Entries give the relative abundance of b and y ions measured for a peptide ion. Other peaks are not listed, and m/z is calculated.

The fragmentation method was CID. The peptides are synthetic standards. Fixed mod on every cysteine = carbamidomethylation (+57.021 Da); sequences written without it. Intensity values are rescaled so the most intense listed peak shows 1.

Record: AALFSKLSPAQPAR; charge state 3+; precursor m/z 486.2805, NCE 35
143.081 (0.043) b2
172.108 (0.022) y3^2
175.119 (0.033) y1
236.137 (0.022) y4^2
256.166 (0.272) b3
320.182 (0.522) y6^2
343.209 (0.370) y3
363.698 (0.130) y7^2
366.226 (0.022) b7^2
403.234 (0.141) b4
409.742 (0.130) b8^2
420.240 (0.043) y8^2
458.269 (0.152) b9^2
471.267 (0.217) y4
490.266 (0.011) b5
527.804 (0.446) y10^2
542.305 (0.065) y5
557.816 (0.315) b11^2
601.338 (1.000) y11^2
606.343 (0.033) b12^2
618.361 (0.033) b6
639.357 (0.174) y6
641.861 (0.011) b13^2
657.880 (0.706) y12^2
693.399 (0.054) y13^2
726.389 (0.033) y7
731.445 (0.087) b7
818.477 (0.261) b8
839.473 (0.011) y8
986.567 (0.011) b10
1114.625 (0.022) b11

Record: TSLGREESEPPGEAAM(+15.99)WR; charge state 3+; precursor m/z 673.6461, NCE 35
361.198 (0.010) y2
467.216 (0.030) y8^2
495.230 (0.040) b9^2
508.234 (0.020) y3
515.742 (1.000) y9^2
543.757 (0.140) b10^2
579.271 (0.050) y4
580.264 (0.020) y10^2
592.283 (0.040) b11^2
620.794 (0.030) b12^2
650.308 (0.070) y5
685.315 (0.070) b13^2
720.834 (0.060) b14^2
756.352 (0.020) b15^2
773.379 (0.020) b7
779.350 (0.020) y6
829.870 (0.020) b16^2
836.372 (0.030) y7
859.384 (0.030) y15^2
860.411 (0.030) b8
915.926 (0.040) y16^2
922.910 (0.020) b17^2
933.425 (0.110) y8
989.453 (0.580) b9
1030.477 (0.060) y9
1086.506 (0.010) b10

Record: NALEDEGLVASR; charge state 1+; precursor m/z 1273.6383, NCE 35
602.362 (0.320) y6
729.305 (0.010) b7
731.405 (1.000) y7
842.389 (0.030) b8
846.432 (0.290) y8
941.457 (0.020) b9
975.474 (0.020) y9
1088.558 (0.070) y10
1159.595 (0.060) y11

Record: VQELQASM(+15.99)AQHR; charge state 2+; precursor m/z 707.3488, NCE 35
228.134 (0.170) b2
312.178 (0.290) y2
357.177 (0.380) b3
408.693 (0.020) y7^2
440.236 (0.250) y3
470.261 (0.230) b4
472.722 (0.020) y8^2
511.274 (0.370) y4
529.264 (0.230) y9^2
593.785 (0.770) y10^2
598.320 (0.130) b5
658.309 (0.490) y5
669.357 (0.210) b6
745.341 (0.750) y6
756.389 (0.040) b7
816.378 (1.000) y7
903.424 (0.040) b8
944.437 (0.810) y8
974.461 (0.070) b9
1057.521 (0.330) y9
1102.520 (0.130) b10
1186.563 (0.380) y10
1239.579 (0.200) b11